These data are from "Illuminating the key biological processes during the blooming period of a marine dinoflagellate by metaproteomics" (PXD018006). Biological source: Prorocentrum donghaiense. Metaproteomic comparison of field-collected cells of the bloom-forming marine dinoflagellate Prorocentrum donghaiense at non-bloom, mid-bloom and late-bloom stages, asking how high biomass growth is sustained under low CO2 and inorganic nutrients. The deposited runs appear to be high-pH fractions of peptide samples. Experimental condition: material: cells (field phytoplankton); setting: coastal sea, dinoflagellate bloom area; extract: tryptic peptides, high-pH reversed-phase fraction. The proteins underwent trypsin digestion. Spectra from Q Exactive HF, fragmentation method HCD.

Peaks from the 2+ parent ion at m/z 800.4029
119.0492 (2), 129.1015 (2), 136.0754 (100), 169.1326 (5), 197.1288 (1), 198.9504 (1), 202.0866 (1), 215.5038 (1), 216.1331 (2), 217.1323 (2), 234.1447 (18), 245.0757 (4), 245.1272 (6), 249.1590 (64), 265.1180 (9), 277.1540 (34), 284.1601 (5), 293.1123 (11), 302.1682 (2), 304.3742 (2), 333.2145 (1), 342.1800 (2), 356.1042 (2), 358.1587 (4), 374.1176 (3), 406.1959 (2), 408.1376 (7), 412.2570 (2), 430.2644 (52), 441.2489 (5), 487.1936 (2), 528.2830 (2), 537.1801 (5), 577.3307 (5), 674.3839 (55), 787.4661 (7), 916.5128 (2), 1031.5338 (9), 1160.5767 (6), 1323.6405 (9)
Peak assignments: [(129.1015, "y1-H2O"), (136.0754, "immonium Y"), (169.1326, "internal PV-CO"), (197.1288, "internal PV"), (216.1331, "y2-H2O"), (217.1323, "internal PF-CO"), (234.1447, "y2"), (245.0757, "internal ED"), (245.1272, "internal PF"), (249.1590, "a2"), (265.1180, "internal YE-CO"), (277.1540, "b2"), (284.1601, "internal PVS"), (293.1123, "internal YE"), (333.2145, "y3"), (342.1800, "internal PFP"), (356.1042, "internal EDE-H2O"), (358.1587, "internal DEL"), (374.1176, "internal EDE"), (406.1959, "internal LYE"), (408.1376, "internal YED"), (412.2570, "y4-H2O"), (430.2644, "y4"), (441.2489, "internal PFPV"), (528.2830, "internal PFPVS"), (537.1801, "internal YEDE"), (577.3307, "y5"), (674.3839, "y6"), (787.4661, "y7"), (916.5128, "y8"), (1031.5338, "y9"), (1160.5767, "y10"), (1323.6405, "y11")]
Proposed sequence: YLYEDELPFPVSK, tentative, 50%; else YLYEDEIPFPVSK, tentative, 50%
Measured neutral mass: 1598.791 Da